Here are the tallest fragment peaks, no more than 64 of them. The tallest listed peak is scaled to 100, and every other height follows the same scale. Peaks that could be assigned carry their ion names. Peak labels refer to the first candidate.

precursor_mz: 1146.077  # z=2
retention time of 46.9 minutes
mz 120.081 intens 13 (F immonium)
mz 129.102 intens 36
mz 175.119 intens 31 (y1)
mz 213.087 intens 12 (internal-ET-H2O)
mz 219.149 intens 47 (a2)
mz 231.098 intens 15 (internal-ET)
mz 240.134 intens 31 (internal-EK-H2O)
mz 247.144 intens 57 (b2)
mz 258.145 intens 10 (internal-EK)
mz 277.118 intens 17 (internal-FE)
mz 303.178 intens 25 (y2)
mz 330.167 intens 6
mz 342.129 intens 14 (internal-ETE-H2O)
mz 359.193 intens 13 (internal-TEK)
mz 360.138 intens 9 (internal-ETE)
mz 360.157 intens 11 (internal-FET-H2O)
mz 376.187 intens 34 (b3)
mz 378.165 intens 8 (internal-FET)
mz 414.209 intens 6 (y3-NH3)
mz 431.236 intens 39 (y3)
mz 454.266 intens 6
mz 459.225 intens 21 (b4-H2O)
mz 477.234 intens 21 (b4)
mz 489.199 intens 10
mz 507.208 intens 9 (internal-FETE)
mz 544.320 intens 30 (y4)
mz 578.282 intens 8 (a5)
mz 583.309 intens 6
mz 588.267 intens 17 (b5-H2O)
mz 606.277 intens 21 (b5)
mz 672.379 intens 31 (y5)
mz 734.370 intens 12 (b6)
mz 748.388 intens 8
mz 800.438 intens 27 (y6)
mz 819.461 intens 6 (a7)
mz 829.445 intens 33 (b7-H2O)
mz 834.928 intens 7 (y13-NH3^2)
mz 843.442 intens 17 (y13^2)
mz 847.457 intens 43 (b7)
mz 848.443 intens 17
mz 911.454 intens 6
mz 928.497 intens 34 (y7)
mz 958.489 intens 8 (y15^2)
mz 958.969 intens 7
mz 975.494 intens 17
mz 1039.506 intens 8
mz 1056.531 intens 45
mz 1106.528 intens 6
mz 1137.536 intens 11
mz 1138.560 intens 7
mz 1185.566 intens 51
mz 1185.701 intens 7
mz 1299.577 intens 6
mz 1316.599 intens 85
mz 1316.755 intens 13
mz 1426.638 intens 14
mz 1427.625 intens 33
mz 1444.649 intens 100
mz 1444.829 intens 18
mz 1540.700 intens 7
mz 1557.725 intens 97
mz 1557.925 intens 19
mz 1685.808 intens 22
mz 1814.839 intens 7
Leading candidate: VFETEKLQMEQQQQLQQR (very high)
PTMs: none
Molecular formula: C97H159N29O33S
Calculated mass: 2290.1376 Da
Explained intensity: 52%
Organism: Homo sapiens
Measured neutral mass: 2290.139 Da

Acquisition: Organism(s): Homo sapiens. Conditions of this sample: clinical group: histologically normal; time: fetal; material: liver; extract: basic reversed-phase peptide fractionation; method: basic reversed-phase fractionation, LTQ Orbitrap Elite; fraction: 05. Frag. method: HCD.